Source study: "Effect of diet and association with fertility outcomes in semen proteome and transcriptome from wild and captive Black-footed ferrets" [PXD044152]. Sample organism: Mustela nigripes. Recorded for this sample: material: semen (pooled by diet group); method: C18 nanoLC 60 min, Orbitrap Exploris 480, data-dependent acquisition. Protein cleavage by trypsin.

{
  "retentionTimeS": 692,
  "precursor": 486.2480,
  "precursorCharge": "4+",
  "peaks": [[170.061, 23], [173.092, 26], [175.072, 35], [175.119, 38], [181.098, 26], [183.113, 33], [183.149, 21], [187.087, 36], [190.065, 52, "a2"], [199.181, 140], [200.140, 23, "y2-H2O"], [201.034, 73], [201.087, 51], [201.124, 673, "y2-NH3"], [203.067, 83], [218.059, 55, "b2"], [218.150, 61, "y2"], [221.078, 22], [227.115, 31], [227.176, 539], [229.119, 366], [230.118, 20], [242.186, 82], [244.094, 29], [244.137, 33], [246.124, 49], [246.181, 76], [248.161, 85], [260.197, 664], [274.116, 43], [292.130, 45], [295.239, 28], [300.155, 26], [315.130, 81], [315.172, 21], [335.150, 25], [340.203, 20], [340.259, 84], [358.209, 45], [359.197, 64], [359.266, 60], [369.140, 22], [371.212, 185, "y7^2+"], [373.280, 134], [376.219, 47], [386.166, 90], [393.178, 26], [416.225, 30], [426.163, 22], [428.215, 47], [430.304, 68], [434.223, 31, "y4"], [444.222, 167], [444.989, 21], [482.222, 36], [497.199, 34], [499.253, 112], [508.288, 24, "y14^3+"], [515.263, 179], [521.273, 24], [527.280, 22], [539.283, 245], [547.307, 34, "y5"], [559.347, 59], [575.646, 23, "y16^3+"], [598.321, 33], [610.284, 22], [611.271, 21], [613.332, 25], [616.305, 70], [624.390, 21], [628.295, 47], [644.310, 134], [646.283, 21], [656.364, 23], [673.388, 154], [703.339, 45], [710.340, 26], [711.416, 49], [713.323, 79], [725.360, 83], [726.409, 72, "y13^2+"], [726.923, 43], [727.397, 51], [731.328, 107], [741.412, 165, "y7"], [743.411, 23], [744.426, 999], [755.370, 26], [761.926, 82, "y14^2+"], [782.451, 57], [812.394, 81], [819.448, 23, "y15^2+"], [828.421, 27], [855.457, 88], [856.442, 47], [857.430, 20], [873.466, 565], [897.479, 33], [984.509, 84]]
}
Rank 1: GC[Carbamidomethyl]SDASERPIKPPLSEAK
Match probability: 0.90
PTMs: carbamidomethylation on C2
Chemical formula: C81H136N24O29S
Theoretical neutral mass: 1940.9626 Da
Backbone bonds with an ion: 8 of 17
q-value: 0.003
Source protein: hexokinase (HK1, A0A8U0NI37)
Precursor neutral mass: 1940.963 Da